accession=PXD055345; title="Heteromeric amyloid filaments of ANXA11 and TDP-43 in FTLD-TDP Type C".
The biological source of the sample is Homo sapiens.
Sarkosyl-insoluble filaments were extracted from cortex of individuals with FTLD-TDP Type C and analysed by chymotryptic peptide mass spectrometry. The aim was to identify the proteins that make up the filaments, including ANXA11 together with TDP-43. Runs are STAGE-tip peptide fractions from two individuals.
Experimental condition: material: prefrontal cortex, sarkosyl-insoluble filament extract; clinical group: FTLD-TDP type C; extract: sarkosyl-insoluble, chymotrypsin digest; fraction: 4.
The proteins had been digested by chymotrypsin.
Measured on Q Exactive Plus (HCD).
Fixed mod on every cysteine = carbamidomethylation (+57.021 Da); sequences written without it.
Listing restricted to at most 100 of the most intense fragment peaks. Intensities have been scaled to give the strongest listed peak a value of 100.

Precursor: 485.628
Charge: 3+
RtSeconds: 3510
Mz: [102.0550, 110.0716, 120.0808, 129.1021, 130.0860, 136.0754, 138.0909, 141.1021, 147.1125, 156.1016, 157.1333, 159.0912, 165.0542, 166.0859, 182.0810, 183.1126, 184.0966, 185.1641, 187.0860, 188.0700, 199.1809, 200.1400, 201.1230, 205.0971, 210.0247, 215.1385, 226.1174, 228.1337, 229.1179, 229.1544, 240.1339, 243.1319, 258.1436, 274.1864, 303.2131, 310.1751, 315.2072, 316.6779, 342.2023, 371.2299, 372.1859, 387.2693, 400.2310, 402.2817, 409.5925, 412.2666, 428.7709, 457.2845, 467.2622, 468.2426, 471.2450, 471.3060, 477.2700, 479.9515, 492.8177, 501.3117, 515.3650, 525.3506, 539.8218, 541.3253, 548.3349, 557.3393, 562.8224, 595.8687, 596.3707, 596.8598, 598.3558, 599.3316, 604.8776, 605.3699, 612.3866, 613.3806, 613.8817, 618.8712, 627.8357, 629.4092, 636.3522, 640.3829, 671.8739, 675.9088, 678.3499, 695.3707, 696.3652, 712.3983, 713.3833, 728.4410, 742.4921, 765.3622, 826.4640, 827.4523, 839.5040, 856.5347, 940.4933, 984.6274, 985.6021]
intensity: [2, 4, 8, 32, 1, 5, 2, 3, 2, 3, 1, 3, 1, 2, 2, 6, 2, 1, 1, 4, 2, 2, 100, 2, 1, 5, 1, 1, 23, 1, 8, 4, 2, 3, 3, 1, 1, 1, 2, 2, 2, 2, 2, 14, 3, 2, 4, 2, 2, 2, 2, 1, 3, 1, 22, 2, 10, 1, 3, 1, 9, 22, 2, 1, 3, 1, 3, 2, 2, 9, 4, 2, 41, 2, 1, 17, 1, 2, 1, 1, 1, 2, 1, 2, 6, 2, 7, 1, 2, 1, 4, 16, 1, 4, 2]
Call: DLLEKNINIVRK
How sure: 0.99
Modified residues: none; Chemical formula: C64H115N19O19; Intensity explained: 77%; Bonds covered: 10 of 11; Species: Homo sapiens; Specificity: one end was not made by the enzyme; Residues whose order the peaks leave open: D1-L2
Identified fragments:
E immonium: 102.06
y1-H2O: 129.10
y1-NH3: 130.09
y1: 147.11
internal-NI-CO: 200.14
a2: 201.12
internal-LE-CO: 215.14
internal-NI: 228.13
b2: 229.12
internal-EK-H2O: 240.13
internal-LE: 243.13
internal-EK: 258.14
y2: 303.21
y5²⁺: 315.21
b3: 342.20
internal-LEK: 371.23
internal-EKN: 372.19
y3: 402.28
y10³⁺: 409.59
y7²⁺: 428.77
b4: 471.25
parent-NH3³⁺: 479.95
y8²⁺: 492.82
y4: 515.37
y9-H2O²⁺: 548.33
y9²⁺: 557.34
y10-H2O²⁺: 604.88
y10-NH3²⁺: 605.37
y5-NH3: 612.39
y10²⁺: 613.88
y5: 629.41
b6-H2O: 695.37
b6: 713.38
y6: 742.49
b7: 826.46
y7-NH3: 839.50
y7: 856.53
y8: 984.63